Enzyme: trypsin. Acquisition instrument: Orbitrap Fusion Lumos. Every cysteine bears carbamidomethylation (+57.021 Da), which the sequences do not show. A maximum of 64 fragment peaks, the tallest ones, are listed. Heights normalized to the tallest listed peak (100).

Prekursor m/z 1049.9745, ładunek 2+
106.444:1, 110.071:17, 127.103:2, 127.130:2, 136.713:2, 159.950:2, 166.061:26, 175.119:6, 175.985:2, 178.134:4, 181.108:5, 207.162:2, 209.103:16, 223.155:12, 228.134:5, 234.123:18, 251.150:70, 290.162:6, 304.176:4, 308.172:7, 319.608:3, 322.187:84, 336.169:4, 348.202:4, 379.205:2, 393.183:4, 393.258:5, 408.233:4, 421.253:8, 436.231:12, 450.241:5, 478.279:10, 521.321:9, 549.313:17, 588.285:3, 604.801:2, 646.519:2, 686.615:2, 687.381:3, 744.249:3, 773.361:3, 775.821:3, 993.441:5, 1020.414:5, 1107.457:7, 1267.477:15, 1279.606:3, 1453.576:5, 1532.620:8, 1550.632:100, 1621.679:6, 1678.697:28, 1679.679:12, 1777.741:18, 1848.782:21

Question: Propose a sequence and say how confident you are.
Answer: IHAVGAPSVCSSCGQSYYR (0.99)

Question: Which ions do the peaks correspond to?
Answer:
ion	m/z
imm H	110.07
y1	175.12
internal HA-CO	181.11
internal HA	209.10
a2	223.16
internal AVG	228.13
b2	251.15
b3-H2O	304.18
internal HAV	308.17
b3	322.19
a4	393.26
b4	421.25
b5	478.28
a6	521.32
b6	549.31
y4	588.29
y6	773.36
y13++	775.82
y18++	993.44
y8	1020.41
y9	1107.46
y10	1267.48
y12	1453.58
y13-H2O	1532.62
y13	1550.63
y14	1621.68
y15	1678.70
y16	1777.74
y17	1848.78

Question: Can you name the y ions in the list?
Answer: y1, y4, y6, y8, y9, y10, y12, y13, y14, y15, y16, y17 and y18.

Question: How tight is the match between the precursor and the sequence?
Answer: The calculated m/z comes out at 1049.9753, for an error of -0.8 ppm.

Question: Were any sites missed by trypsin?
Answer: No, none.

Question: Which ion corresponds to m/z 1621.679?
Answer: m/z 1621.679, ion y14, the last 14 residues (APSVCSSCGQSYYR), charge 1+.